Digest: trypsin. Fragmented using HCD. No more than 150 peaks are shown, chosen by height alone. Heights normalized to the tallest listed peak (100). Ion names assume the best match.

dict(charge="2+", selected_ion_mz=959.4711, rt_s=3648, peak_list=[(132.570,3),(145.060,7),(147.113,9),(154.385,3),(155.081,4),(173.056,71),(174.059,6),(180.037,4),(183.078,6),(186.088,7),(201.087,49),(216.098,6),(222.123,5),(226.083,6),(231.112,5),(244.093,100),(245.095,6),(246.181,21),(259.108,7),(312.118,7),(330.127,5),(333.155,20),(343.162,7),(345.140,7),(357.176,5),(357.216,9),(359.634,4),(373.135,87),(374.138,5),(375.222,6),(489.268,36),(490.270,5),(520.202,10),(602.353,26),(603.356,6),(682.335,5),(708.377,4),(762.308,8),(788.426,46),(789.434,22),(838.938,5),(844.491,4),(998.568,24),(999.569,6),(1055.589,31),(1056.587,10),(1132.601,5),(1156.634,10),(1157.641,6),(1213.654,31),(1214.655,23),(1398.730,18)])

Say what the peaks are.
y1 147.113; y2 246.181; y3 375.222; y4 489.268; y5 602.353; y6 788.426; y8 998.568; y9 1055.589; y10 1156.634; y11 1213.654; y13 1398.730; b1 173.056; b2 244.093; b3 373.135; b4 520.202; b7 762.308; y3-18 357.216; b2-18 226.083; a1 145.060; a2 216.098; a3 345.140; int. GP 155.081; int. AE-18 183.078; int. GQ 186.088; int. AE 201.087; int. FGQ 333.155; int. NEV 343.162; int. LNE 357.176; b1 13C 174.059; b2 13C 245.095; b3 13C 374.138; y4 13C 490.270; y5 13C 603.356; y6 13C 789.434; y8 13C 999.569; y9 13C 1056.587; y10 13C 1157.641; y11 13C 1214.655

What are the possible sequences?
  (+43.01)-EAEFGQGTGPIWLNEVK	firm